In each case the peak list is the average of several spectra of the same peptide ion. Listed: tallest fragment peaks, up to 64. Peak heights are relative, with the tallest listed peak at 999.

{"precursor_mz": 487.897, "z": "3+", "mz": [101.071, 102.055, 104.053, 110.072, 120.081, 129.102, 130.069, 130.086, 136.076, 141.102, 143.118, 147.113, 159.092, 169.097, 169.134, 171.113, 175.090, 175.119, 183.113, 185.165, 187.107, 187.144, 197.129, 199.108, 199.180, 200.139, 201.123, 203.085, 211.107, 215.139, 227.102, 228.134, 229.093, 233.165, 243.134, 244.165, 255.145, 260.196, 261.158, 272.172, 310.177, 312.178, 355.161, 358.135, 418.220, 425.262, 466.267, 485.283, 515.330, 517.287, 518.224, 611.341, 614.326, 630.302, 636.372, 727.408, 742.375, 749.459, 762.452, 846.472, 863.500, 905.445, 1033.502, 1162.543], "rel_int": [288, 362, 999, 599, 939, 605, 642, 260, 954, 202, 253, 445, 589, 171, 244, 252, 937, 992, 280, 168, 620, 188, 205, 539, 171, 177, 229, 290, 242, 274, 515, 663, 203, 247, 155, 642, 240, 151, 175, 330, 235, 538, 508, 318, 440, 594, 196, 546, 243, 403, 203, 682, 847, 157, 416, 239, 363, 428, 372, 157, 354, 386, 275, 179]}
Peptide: MAPEQYMWLHR - 99%
Formula: C66H96N18O16S2; Share of listed intensity explained: 39%; Bonds covered: 9 of 10; Source protein: Lipid A biosynthesis lauroyltransferase (lpxL, P0ACV0); Residues the ladder does not order: M1-A2
Assignments:
  101.07 immonium Q
  102.06 immonium E
  104.05 immonium M
  110.07 immonium H
  136.08 immonium Y
  159.09 immonium W
  175.09 a2
  175.12 y1
  203.09 b2
  312.18 y2
  355.16 internal-PEQ
  425.26 y3
  518.22 internal-PEQY
  611.34 y4
  630.30 y9(2+)
  742.38 y5
  905.45 y6
  1033.50 y7
  1162.54 y8

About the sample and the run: Organism(s): Escherichia coli. Fragmented using HCD.